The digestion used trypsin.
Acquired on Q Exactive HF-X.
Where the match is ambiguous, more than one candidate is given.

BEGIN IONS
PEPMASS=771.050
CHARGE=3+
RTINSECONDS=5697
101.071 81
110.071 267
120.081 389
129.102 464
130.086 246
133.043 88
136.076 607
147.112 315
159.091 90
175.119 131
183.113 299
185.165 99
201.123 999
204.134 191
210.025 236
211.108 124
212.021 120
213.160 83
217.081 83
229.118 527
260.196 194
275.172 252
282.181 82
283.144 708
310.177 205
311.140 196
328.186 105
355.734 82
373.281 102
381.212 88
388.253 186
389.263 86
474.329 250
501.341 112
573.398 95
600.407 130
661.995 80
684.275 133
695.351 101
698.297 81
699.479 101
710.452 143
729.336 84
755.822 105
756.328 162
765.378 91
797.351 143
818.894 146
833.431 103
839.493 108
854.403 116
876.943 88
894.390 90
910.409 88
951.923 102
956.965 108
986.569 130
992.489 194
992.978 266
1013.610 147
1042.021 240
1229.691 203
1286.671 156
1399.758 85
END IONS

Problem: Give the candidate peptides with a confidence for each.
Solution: EVVAC(cam)SHELGQDFEHVTLLK
Conf.: 99%

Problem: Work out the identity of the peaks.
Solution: {"y1": 147.112, "y2": 260.196, "y3": 373.281, "y4": 474.329, "y5": 573.398, "y6": 710.452, "y6^2": 355.734, "y7": 839.493, "y8": 986.569, "y11": 1286.671, "y12": 1399.758, "y14^2": 833.431, "y15^2": 876.943, "y16^2": 956.965, "y17^2": 992.489, "y17^3": 661.995, "y18^2": 1042.021, "b2": 229.118, "b3": 328.186, "y1-H2O": 129.102, "y1-NH3": 130.086, "b2-H2O": 211.108, "b3-H2O": 310.177, "b4-H2O": 381.212, "b16-H2O^2": 910.409, "a2": 201.123, "prec-NH3^3": 765.378, "Q immonium": 101.071, "H immonium": 110.071, "F immonium": 120.081, "C(cam) immonium": 133.043}